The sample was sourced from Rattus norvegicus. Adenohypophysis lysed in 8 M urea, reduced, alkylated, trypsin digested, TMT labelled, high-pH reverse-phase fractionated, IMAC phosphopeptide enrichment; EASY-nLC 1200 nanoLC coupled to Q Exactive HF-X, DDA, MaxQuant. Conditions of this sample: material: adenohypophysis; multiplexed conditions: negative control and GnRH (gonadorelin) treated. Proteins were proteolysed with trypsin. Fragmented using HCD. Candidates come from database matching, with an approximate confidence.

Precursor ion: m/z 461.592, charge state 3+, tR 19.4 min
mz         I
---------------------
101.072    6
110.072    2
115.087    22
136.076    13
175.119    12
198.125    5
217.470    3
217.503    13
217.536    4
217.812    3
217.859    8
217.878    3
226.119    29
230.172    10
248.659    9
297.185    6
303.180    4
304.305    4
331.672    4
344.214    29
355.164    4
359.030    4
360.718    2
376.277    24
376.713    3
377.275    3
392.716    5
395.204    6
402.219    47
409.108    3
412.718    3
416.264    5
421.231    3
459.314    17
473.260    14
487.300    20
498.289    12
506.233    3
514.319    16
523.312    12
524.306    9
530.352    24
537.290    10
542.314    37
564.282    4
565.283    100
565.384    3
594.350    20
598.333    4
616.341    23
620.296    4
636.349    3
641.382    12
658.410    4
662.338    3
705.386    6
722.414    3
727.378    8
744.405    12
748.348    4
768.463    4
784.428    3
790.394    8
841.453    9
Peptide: (tmt)-GGPTPQEAIQR
Match confidence: almost certain, 99%
Chemical formula: C56[13C]4H100N17[15N]O19; Theoretical neutral mass: 1381.7517 Da; Share of listed intensity explained: 30%; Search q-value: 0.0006; Protein match: Charged multivesicular body protein 4B (Chmp4b, A0A8I5ZP83); Taxon: Rattus norvegicus; Precursor neutral mass: 1381.754 Da; Stretches of unproven order: G1-G2, P3-T4
Fragment ions:
175.12	y1
303.18	y2
416.26	y3
487.30	y4
616.34	y5
744.41	y6
841.45	y7
421.23	y7^2+
344.21	b2
542.31	b4
598.33	y5-H2O
727.38	y6-NH3
412.72	y7-NH3^2+
524.31	b4-H2O
514.32	a4
355.16	int(PQE)
101.07	imm. Q
230.17	tag ion
Likely co-fragmented peptide: (tmt)-GDYPQAM(ox)K(tmt) [z=3] - y1 376.28, b2 402.22, y2 523.31, b3 565.28, y3 594.35, b4 662.34, b5 790.39